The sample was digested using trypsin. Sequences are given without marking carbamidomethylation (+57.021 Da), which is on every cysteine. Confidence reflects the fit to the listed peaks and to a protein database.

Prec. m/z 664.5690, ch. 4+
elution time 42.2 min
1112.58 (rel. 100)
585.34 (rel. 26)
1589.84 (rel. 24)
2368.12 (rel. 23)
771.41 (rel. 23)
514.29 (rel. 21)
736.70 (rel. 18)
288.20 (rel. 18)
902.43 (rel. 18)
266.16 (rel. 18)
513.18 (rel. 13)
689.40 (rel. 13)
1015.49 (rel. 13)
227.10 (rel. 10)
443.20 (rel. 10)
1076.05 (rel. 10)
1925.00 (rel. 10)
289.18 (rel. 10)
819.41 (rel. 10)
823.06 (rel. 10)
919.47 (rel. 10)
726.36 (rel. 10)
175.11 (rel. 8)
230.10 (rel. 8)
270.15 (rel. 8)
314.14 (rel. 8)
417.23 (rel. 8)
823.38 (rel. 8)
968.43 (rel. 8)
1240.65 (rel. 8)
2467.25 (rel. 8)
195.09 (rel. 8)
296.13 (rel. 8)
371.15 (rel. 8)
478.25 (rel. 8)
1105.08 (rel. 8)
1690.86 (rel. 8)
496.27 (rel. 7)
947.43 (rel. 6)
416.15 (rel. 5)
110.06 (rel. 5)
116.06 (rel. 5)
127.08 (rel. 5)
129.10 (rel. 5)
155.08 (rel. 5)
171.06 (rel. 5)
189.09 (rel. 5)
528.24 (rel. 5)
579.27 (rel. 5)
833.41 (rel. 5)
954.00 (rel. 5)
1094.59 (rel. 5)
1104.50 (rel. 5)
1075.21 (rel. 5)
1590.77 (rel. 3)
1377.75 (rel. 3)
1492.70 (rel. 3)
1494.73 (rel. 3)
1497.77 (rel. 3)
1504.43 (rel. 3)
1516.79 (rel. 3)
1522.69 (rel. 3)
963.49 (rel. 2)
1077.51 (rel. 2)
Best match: STVCGPESFTPDHKPLMGEAPELR
P(correct): 99%
Explained intensity: 75%
Bonds covered: 18 of 23
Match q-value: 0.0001
Observed mass: 2654.247 Da
Order taken from the database: S1-T2, V3-C4, P6-E7, G18-E19, P21-E22
What each peak is:
y1	175.11
y2	288.20
y4	514.29
y5	585.34
y7	771.41
y8	902.43
y9	1015.49
y10	1112.58
y11	1240.65
y12	1377.75
y12^2+	689.40
y13	1492.70
y14	1589.84
y15	1690.86
y16^2+	919.47
y17	1925.00
y19^2+	1076.05
y20^3+	736.70
y22	2467.25
y22^3+	823.06
b2	189.09
b22	2368.12
y4-18	496.27
y8-17^2+	443.20
y10-18	1094.59
y17-18^2+	954.00
b3-18	270.15
b9-18	947.43
int(GP)	155.08
int(PE)	227.10
int(HK)	266.16
int(PES)	314.14
int(GPES)	371.15
int(PDHK)	478.25
int(PLMGE)	528.24
y22^3+ isotope	823.38